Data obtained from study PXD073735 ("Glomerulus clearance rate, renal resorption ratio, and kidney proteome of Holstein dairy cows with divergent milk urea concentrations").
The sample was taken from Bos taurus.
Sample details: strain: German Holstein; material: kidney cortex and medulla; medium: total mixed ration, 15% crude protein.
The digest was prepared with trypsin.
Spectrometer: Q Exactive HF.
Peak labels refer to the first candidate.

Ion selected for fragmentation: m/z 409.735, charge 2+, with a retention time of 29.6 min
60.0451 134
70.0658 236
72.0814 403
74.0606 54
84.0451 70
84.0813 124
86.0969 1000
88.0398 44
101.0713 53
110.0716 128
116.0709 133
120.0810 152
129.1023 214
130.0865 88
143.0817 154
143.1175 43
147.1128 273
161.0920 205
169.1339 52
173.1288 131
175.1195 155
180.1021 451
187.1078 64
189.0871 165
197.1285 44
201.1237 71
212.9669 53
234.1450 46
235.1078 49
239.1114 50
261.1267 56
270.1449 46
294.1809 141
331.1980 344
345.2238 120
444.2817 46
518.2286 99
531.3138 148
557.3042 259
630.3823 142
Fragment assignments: 147.1128 is y1, 234.1450 is y2, 331.1980 is y3, 444.2817 is y4, 531.3138 is y5, 630.3823 is y6, 189.0871 is b2, 129.1023 is y1-H2O, 130.0865 is y1-NH3, 270.1449 is b3-H2O, 60.0451 is a1, 161.0920 is a2, 173.1288 is internal-TV-CO, 187.1078 is internal-VS, 201.1237 is internal-TV, 70.0658 is imm P, 72.0814 is imm V, 74.0606 is imm T, 84.0813 is imm K-NH3, 86.0969 is imm L/I
What it could be:
1) STVSLPSK, probability 0.99
Matched intensity: 63%
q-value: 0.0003
Species: Bos taurus